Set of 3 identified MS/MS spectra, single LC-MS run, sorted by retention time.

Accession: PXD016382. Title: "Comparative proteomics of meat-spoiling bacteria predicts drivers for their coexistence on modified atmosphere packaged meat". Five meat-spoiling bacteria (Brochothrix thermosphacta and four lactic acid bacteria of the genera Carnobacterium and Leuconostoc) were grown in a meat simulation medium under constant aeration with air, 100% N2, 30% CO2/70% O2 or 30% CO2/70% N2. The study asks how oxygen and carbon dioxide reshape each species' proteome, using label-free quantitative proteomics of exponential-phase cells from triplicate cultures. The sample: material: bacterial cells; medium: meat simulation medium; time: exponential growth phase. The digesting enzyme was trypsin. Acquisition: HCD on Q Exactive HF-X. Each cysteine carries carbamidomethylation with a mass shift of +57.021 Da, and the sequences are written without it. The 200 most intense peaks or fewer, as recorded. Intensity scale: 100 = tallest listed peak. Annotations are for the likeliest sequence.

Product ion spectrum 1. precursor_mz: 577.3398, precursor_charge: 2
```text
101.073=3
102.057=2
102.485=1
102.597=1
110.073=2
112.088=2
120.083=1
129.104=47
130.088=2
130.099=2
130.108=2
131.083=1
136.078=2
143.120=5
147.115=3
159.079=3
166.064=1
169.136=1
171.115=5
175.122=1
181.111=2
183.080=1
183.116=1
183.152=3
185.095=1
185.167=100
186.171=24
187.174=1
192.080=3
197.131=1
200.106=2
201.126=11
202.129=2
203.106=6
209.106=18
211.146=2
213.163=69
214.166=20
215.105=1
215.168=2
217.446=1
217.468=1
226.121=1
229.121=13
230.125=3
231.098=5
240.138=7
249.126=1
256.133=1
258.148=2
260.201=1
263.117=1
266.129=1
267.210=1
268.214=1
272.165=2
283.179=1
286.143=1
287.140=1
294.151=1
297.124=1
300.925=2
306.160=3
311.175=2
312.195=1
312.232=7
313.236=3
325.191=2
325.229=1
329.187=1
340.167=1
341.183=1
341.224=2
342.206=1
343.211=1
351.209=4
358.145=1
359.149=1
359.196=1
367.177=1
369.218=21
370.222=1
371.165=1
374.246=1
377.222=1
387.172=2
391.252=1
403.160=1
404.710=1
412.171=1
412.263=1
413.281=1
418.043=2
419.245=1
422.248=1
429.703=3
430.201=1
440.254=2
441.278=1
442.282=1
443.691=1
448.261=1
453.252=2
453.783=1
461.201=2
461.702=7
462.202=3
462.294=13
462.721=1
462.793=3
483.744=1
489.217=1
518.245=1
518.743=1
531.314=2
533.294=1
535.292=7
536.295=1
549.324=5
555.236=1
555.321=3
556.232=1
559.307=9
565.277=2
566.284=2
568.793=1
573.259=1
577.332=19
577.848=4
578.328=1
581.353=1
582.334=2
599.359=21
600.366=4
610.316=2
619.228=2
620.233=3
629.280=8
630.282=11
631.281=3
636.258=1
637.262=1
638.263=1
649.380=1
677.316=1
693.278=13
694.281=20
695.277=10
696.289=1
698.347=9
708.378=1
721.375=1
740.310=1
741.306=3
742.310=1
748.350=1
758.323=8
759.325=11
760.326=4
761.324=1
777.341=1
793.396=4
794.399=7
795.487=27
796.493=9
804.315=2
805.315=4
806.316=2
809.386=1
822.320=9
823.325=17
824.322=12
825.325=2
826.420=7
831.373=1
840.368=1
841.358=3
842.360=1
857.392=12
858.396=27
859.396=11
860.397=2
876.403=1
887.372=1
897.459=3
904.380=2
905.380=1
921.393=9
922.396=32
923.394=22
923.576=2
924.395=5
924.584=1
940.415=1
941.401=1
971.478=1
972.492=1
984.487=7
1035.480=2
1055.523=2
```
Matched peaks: y1 +K at 147.12, y2 +L at 260.20, y3 +N at 374.25, y5 +PQ at 599.36, y7 +PV at 795.49, y8 +K at 923.58, y8 2+ at 462.29, b2 +TE at 231.10, b3 +K at 359.20, b5 +PV at 555.32, y1-H2O at 129.10, y1-NH3 at 130.09, y5-NH3 at 582.33, y8-NH3 2+ at 453.78, b3-H2O at 341.18, a2 at 203.11, Q immonium at 101.07, E immonium at 102.06, y1-H2O M+1 at 130.11, y8 2+ M+1 at 462.79, y5 M+1 at 600.37, y7 M+1 at 796.49, y8 M+1 at 924.58
Match: TEKPVPQNLK
Confidence in the match: 90%
Formula: C51H88N14O16 | From protein: CTP synthase (pyrG, A0AAW9JQY5) | Stretches of unproven order: T1-E2, P4-V5, P6-Q7
Further peaks fit a co-eluting peptide: VASAQYSATTR [z=2] - b2 at 171.12, y1 at 175.12, b3 at 258.15, b4 at 329.19, y3 at 377.22, y4 at 448.26, y5 at 535.29, y7 at 826.42, y8 at 897.46, y9 at 984.49, y10 at 1055.52

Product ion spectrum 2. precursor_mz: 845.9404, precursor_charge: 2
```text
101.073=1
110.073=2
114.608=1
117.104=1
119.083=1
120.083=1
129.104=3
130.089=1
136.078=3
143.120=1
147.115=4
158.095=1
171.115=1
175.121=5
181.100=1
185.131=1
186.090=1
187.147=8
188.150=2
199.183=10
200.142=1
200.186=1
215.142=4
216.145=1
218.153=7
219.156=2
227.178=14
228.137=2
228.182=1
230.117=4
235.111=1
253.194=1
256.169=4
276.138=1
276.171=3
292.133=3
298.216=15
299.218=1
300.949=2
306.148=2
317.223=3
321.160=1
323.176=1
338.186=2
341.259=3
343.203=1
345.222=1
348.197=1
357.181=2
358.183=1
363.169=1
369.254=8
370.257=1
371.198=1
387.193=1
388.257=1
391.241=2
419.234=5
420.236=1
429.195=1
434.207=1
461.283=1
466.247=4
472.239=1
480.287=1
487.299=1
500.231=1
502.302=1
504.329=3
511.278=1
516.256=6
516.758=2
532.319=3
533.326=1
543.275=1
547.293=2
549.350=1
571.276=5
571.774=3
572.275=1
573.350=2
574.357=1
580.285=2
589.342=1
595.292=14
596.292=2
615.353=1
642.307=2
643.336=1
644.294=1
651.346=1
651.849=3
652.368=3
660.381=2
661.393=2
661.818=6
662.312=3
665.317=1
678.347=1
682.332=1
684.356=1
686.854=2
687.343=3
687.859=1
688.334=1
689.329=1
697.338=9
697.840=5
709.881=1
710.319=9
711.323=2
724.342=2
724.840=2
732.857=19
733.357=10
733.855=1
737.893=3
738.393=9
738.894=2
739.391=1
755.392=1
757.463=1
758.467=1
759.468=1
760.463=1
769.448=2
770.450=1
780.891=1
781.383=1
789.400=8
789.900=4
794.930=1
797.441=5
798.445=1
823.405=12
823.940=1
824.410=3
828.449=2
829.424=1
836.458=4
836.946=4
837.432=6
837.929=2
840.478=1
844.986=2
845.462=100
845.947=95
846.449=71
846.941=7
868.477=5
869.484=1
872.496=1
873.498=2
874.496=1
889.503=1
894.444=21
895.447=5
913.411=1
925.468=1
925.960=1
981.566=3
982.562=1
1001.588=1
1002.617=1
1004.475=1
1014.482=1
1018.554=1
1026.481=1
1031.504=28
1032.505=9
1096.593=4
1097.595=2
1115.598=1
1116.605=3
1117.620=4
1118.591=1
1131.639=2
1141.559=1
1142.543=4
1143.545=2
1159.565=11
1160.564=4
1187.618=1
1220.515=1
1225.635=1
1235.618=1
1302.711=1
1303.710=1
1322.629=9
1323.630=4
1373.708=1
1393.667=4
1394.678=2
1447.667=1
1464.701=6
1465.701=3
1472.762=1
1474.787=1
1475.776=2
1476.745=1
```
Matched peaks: y1 +R at 175.12, y2 +Y at 338.19, y3 +Q at 466.25, y4 +E at 595.29, y5 +D at 710.32, y6 +I at 823.41, y7 +A at 894.44, y8 +H at 1031.50, y8 2+ at 516.26, y9 +Q at 1159.57, y9 2+ at 580.29, y10 +Y at 1322.63, y10 2+ at 661.82, y11 +A at 1393.67, y11 2+ at 697.34, y12 +A at 1464.70, y12 2+ at 732.86, y13 2+ +L at 789.40, b2 +IL at 227.18, b3 +A at 298.22, b4 +A at 369.25, b5 +Y at 532.32, b6 +Q at 660.38, b7 +H at 797.44, b8 +A at 868.48, b9 +I at 981.57, b10 +D at 1096.59, b11 +E at 1225.64, y1-NH3 at 158.10, y2-NH3 at 321.16, y8-NH3 at 1014.48, y9-H2O at 1141.56, y9-NH3 at 1142.54, y9-H2O 2+ at 571.28, y11-H2O 2+ at 688.33, y12-NH3 at 1447.67, y12-NH3 2+ at 724.34, y13-NH3 2+ at 780.89, a2 at 199.18, a4 at 341.26, a7 at 769.45, a8 at 840.48, precursor-NH3 2+ at 837.43, precursor 2+ at 845.95, LA internal at 185.13, AY internal at 235.11, LAA internal at 256.17, YQ internal at 292.13, AAY internal at 306.15, AYQ internal at 363.17, LAAY internal at 419.23, YQH internal at 429.20, AAYQ internal at 434.21, AYQH internal at 500.23, Q immonium at 101.07, H immonium at 110.07, Y immonium at 136.08, a2 M+1 at 200.19, b2 M+1 at 228.18, b3 M+1 at 299.22, b4 M+1 at 370.26, LAAY internal M+1 at 420.24, y8 2+ M+1 at 516.76, b5 M+1 at 533.33, y9-H2O 2+ M+1 at 571.77, y9-H2O 2+ M+2 at 572.28, y4 M+1 at 596.29, y11 2+ M+1 at 697.84, y5 M+1 at 711.32, y12-NH3 2+ M+1 at 724.84, y12 2+ M+1 at 733.36, y12 2+ M+2 at 733.86, a7 M+1 at 770.45, y13 2+ M+1 at 789.90, b7 M+1 at 798.45, y6 M+1 at 824.41, precursor-NH3 2+ M+1 at 837.93, precursor 2+ M+1 at 846.45, b8 M+1 at 869.48, y7 M+1 at 895.45, b9 M+1 at 982.56, y8 M+1 at 1032.51, b10 M+1 at 1097.60, y9-NH3 M+1 at 1143.55, y9 M+1 at 1160.56, y10 M+1 at 1323.63, y11 M+1 at 1394.68, y12 M+1 at 1465.70
Match: ILAAYQHAIDEQYR
Confidence in the match: 99%
Formula: C76H115N21O23 | From protein: S-adenosylmethionine:tRNA ribosyltransferase-isomerase (queA, A0AAW9K4V4) | Stretches of unproven order: none
Further peaks fit a co-eluting peptide: TIGDSVDKDAIANAVAK [z=2] - y1 at 147.12, b2 at 215.14, y2 at 218.15, y3 at 317.22, b4 at 387.19, y5 at 502.30, y8 at 757.46, y9 at 872.50

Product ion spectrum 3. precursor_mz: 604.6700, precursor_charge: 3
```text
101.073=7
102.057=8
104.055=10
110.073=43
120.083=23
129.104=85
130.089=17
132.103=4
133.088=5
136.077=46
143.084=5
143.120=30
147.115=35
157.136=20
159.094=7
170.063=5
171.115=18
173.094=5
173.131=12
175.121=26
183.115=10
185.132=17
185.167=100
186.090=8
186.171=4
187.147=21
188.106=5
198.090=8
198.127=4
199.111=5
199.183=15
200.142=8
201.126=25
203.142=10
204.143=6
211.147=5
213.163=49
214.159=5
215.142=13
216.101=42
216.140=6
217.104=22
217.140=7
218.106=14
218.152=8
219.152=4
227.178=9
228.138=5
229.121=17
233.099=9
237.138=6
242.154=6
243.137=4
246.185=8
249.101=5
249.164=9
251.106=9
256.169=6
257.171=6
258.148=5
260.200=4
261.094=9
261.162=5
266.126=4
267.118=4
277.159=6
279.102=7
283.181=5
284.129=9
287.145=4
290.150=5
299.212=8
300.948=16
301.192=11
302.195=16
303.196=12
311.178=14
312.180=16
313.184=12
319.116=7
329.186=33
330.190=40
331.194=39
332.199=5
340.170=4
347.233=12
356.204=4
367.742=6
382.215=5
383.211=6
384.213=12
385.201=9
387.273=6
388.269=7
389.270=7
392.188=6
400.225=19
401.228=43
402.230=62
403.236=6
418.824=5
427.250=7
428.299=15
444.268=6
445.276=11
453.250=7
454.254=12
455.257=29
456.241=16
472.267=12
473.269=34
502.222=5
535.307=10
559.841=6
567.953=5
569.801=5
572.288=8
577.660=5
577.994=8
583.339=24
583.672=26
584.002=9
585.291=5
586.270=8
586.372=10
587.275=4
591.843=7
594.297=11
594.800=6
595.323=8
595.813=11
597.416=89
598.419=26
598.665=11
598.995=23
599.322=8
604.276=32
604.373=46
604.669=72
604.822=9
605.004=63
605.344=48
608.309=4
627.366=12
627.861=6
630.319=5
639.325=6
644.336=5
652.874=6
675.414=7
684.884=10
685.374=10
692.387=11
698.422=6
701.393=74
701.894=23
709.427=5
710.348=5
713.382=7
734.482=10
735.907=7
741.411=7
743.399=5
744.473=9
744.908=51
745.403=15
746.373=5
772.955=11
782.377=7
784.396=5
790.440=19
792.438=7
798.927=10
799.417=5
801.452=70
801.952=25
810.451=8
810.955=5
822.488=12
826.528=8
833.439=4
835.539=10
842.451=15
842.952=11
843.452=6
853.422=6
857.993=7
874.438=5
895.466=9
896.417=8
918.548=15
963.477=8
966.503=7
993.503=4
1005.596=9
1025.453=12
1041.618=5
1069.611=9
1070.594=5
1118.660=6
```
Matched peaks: y1 +R at 175.12, y3 +LV at 387.27, y5 +PI at 597.42, y5 2+ at 299.21, y6 +H at 734.48, y6 2+ at 367.74, y9 2+ +SM[Oxidation]T at 535.31, y10 2+ +L at 591.84, y11 2+ +A at 627.37, y12 2+ +D at 684.88, y14 2+ +DL at 798.93, y15 2+ +S at 842.45, b2 +KS at 216.14, b6 at 630.32, b7 +L at 743.40, y9-CH4SO at 1005.60, y10-CH4SO 2+ at 559.84, y12-CH4SO 2+ at 652.87, y15-CH4SO 2+ at 810.45, y15-H2O 2+ at 833.44, b2-H2O at 198.13, b2-NH3 at 199.11, precursor-CH4SO 3+ at 583.34, precursor-H2O 3+ at 598.67, precursor-NH3 3+ at 599.00, precursor 3+ at 604.67, M immonium at 104.06, H immonium at 110.07, precursor-CH4SO 3+ M+1 at 583.67, precursor-CH4SO 3+ M+2 at 584.00, y5 M+1 at 598.42, precursor 3+ M+1 at 605.00, precursor 3+ M+2 at 605.34, y15-CH4SO 2+ M+1 at 810.96, y15 2+ M+1 at 842.95, y15 2+ M+2 at 843.45
Match: KSDLDALSM[Oxidation]THPILVR
Confidence in the match: 90%
Formula: C78H134N22O25S | From protein: Amidohydrolase (RAK27_16275, A0AAW9K6H0) | Stretches of unproven order: D3-L4, S8-T10, P12-I13, L14-V15